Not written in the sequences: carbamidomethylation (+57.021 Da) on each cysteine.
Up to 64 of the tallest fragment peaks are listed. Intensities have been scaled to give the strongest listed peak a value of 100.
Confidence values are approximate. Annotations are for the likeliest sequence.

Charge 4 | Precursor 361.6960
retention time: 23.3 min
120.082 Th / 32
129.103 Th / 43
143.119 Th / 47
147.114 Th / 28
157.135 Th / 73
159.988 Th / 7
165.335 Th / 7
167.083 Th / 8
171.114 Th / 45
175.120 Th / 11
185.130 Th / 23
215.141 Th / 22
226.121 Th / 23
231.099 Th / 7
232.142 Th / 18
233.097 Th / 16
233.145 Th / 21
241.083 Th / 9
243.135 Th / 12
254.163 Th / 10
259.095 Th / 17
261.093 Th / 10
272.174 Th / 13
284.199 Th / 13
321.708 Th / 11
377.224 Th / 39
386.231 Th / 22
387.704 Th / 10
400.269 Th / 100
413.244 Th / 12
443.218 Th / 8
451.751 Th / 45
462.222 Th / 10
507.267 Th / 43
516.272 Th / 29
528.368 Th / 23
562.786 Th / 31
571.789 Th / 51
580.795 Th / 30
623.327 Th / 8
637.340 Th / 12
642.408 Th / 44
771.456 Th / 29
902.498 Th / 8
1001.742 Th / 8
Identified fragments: y1 (147.114), y3 (400.269), y4 (528.368), y5 (642.408), y5^2 (321.708), y6 (771.456), y6^2 (386.231), y7 (902.498), y7^2 (451.751), y8^2 (516.272), y9^2 (580.795), y10^2 (637.340), b2 (171.114), b3 (284.199), b4 (413.244), y1-18 (129.103), y6-18^2 (377.224), y8-18^2 (507.267), y9-18^2 (571.789), a2 (143.119), AL-28 internal (157.135), AL internal (185.130), LE-28 internal (215.141), EE-28 internal (231.099), EM-28 internal (233.097), EE-18 internal (241.083), LE internal (243.135), PR internal (254.163), EE internal (259.095), EM internal (261.093), ALEE internal (443.218)
Interpretation: VALEEMENKPRK
Probability correct: 99%
PTMs: none | Molecular formula: C61H106N18O20S | Calculated monoisotopic mass: 1442.7551 Da | Precursor mass error: -0.2 ppm | Cleavages seen: 9 of 11 | Measured neutral mass: 1442.755 Da | Order not shown by the fragments: V1-A2, P10-R11

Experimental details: Peptides were generated by digestion with trypsin. MS/MS on Orbitrap Exploris 480, fragmentation by HCD.